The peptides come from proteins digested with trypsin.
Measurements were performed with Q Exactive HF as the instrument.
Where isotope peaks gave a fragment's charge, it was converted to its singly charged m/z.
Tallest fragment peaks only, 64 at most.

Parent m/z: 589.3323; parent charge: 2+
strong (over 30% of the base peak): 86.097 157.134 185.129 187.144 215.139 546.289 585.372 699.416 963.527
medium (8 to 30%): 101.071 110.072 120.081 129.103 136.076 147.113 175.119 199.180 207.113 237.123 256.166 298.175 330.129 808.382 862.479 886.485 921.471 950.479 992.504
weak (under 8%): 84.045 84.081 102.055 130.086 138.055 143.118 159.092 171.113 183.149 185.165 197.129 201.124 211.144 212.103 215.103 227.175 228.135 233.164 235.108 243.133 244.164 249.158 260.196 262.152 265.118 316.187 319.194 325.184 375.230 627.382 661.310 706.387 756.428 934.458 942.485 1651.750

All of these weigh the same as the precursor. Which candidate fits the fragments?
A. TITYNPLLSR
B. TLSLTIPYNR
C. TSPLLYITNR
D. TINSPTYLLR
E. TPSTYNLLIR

TITYNPLLSR, option A.

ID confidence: 99%
Fragment assignments: a2 187.14 | y8 963.53 | L/I immonium 86.10 | b2 215.14 | y5 585.37 | y6 699.42 | y7 862.48 | Y immonium 136.08 | y1 175.12 | int TY-CO 237.12 | int LL-CO 199.18 | b3-H2O 298.18 | b3 316.19 | b2-H2O 197.13 | int TY 265.12 | y2 262.15 | int LS 201.12 | int PL-CO 183.15 | int NP 212.10 | int PL 211.14 | int LL 227.18